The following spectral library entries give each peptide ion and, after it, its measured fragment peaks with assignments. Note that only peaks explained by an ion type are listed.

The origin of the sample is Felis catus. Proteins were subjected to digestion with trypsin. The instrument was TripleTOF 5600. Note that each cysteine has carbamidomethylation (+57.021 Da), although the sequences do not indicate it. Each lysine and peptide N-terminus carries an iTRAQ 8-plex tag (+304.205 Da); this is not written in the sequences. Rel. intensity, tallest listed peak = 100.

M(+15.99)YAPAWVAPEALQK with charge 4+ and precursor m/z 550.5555
136.08 62 immonium Y
159.09 46 immonium W
169.10 12 internal-AP
199.11 13 internal-PE-28
227.10 32 internal-PE
355.18 26 internal-PAW
451.32 84 y1
452.24 100 b1
561.36 15 y2-18
562.34 37 y2-17
579.38 21 y2
615.31 42 b2
686.36 24 b3
854.44 20 b5
989.57 14 y6
How sure: high

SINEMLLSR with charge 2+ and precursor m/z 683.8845
175.12 100 y1
392.25 58 b1
619.37 58 b3
674.88 35 precursor-18^2
748.39 43 y6
748.41 63 b4
862.45 70 y7
879.47 41 b5
975.52 42 y8
How sure: high

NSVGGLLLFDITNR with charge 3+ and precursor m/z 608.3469
175.12 37 y1
272.14 18 y2-17
419.25 46 b1
503.29 79 y4
506.28 47 b2
577.37 24 a3
605.37 33 b3
618.31 53 y5
662.38 33 b4
719.40 100 b5
765.39 18 y6
804.48 38 a6
832.48 59 b6
878.46 33 y7
945.56 18 b7
991.55 24 y8
How sure: high